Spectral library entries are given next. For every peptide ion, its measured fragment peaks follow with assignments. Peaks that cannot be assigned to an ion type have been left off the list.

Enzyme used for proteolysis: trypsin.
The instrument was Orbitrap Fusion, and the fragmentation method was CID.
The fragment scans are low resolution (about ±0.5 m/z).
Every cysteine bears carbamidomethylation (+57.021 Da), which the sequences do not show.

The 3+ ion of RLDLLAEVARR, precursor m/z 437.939
175.10 26% = y1
251.20 80% = y4^2
331.28 8% = y2
385.30 100% = b3
386.17 13% = b3 13C
402.43 28% = y3
432.34 72% = parent-H2O^3
464.45 100% = y8^2
484.29 28% = y4-NH3
498.35 54% = b4
499.33 7% = b4 13C
501.32 21% = y4
521.84 30% = y9^2
569.58 71% = b10^2 or y10-H2O^2
578.32 54% = y10^2
611.51 48% = b5
613.42 24% = y5-NH3
614.28 8% = y5-NH3 13C
630.35 9% = y5
682.46 25% = b6
811.54 41% = b7
812.39 21% = b7 13C
Match confidence: 0.99

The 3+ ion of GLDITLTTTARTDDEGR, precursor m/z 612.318
286.17 16% = b3
361.33 8% = y3
371.25 11% = a4
399.23 11% = b4
476.22 4% = y4
500.31 14% = b5
501.43 5% = b5 13C
510.64 8% = y9^2
561.32 23% = y10^2
668.54 38% = y12^2
719.07 100% = y13^2
775.50 21% = y14^2
833.07 92% = y15^2
Match confidence: 0.99